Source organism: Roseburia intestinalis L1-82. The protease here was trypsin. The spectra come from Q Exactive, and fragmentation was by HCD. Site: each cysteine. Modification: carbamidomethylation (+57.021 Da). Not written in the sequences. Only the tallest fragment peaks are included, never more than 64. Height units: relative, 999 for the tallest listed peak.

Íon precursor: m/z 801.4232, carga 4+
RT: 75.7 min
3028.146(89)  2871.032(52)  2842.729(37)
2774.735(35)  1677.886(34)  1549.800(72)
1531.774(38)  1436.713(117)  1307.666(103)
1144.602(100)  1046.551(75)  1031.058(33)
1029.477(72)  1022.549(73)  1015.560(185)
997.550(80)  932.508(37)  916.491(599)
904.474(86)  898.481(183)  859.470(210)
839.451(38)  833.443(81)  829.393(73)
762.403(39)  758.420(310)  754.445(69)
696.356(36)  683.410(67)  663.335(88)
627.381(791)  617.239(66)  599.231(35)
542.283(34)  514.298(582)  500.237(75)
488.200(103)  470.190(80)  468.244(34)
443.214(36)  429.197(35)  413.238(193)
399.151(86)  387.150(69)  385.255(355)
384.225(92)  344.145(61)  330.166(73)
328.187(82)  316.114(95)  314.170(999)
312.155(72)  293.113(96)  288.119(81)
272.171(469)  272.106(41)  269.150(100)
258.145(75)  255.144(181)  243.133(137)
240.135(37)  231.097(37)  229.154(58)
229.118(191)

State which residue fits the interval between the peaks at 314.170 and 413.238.
The observed gap, 99.068, agrees with the residue mass of valine (V), 99.068.

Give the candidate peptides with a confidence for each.
DVVVETADAEIAAAGIKLEYEVGTMIEIPR
Reliability: 99%
Other contenders: none

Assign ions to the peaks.
b(3) = 314.170; y(5) = 627.381; y(8) = 916.491; y(4) = 514.298; y(2) = 272.171; y(3) = 385.255; y(6) = 758.420; y(7) = 859.470; b(4) = 413.238; int. VE = 229.118; y(9) = 1015.560; y(8)-H2O = 898.481; y(2)-NH3 = 255.144; int. EI = 243.133; y(12) = 1436.713; y(11) = 1307.666; y(10) = 1144.602; int. EY = 293.113; int. DAE = 316.114; int. VVE = 328.187; int. TAD = 288.119; y(9)-H2O = 997.550; int. VGT = 258.145; b(8) = 829.393; int. VET = 330.166; y(19)-NH3 2+ = 1022.549; int. VET-H2O = 312.155; y(13) = 1549.800; b(10) = 1029.477; int. ADAE = 387.150; y(13)-H2O = 1531.774; y(14) 2+ = 839.451; int. ET = 231.097; int. VGT-H2O = 240.135; b(7)-H2O = 696.356; int. DAEI = 429.197; b(5) = 542.283; y(14) = 1677.886; y(19) 2+ = 1031.058

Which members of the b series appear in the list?
b3, b4, b5, b8 and b10.

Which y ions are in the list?
y2, y3, y4, y5, y6, y7, y8, y9, y10, y11, y12, y13, y14 and y19.

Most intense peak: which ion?
Assignment for m/z 314.170: b(3), i.e. the first 3 residues (DVV), charge 1+.

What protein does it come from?
Pyruvate, phosphate dikinase (ppdK, A0AAQ2UFV3), residues 723 to 752.